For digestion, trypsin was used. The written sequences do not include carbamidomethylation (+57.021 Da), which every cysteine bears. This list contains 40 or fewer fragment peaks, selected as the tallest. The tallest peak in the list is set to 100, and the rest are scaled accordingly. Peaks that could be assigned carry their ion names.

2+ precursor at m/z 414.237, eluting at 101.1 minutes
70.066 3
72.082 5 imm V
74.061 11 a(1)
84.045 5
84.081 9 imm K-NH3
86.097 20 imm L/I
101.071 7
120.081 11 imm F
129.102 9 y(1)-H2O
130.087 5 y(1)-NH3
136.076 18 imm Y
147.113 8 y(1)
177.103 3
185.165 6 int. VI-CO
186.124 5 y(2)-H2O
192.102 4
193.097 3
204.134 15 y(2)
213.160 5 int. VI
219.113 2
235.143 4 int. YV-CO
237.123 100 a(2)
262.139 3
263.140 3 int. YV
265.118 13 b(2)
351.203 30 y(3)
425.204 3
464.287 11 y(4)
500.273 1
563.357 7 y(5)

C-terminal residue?
Residue: lysine (K).

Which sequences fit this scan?
TYVIFGK (very strong)